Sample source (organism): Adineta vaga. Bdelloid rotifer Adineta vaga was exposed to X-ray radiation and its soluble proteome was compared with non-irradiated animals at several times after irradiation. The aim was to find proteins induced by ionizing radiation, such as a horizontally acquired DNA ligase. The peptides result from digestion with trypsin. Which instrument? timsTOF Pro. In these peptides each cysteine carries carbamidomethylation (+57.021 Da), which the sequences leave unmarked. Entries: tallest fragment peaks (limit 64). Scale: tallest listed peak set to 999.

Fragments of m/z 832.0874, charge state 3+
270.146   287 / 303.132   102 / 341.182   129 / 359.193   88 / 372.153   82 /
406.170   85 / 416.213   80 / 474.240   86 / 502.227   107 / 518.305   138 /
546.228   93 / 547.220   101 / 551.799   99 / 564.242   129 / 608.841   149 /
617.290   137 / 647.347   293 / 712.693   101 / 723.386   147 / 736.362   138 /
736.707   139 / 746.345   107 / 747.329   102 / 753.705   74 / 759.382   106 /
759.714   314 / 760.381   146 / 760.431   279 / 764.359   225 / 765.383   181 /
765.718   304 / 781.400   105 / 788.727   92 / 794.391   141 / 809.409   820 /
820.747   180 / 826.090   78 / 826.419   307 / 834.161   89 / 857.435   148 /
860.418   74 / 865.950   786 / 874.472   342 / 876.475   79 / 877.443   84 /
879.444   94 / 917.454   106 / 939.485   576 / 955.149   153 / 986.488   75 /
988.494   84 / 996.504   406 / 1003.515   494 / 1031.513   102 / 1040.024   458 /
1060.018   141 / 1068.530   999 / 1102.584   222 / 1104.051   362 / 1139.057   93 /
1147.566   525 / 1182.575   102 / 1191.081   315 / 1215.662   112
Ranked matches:
  LSSAGSNFLGDTELVENLENTKR (confidence 99%)
Mods: none
Molecular formula: C105H172N30O40
Monoisotopic mass: 2493.2347 Da
Error: +2.3 ppm
Peak annotations: {"518.305": "y4", "647.347": "y5 +E", "760.431": "y6 +L", "874.472": "y7 +N", "1003.515": "y8 +E", "1102.584": "y9 +V", "551.799": "y9²⁺", "1215.662": "y10 +L", "723.386": "y12²⁺ +TE", "809.409": "y14²⁺ +GD", "865.950": "y15²⁺ +L", "939.485": "y16²⁺ +F", "996.504": "y17²⁺ +N", "1040.024": "y18²⁺ +S", "1068.530": "y19²⁺ +G", "1104.051": "y20²⁺ +A", "1147.566": "y21²⁺ +S", "765.383": "y21³⁺", "1191.081": "y22²⁺ +S", "794.391": "y22³⁺", "359.193": "b4", "416.213": "b5 +G", "617.290": "b7 +SN", "764.359": "b8 +F", "877.443": "b9 +L", "986.488": "y8-NH3", "1031.513": "y18-NH3²⁺", "1060.018": "y19-NH3²⁺", "1139.057": "y21-NH3²⁺", "1182.575": "y22-NH3²⁺", "270.146": "b3-H2O", "341.182": "b4-H2O", "746.345": "b8-H2O", "747.329": "b8-NH3", "860.418": "b9-NH3", "736.362": "a8", "826.090": "parent-H2O³⁺", "826.419": "parent-NH3³⁺", "303.132": "int. SSAG", "406.170": "int. GSNF", "765.718": "y21³⁺ M+1"}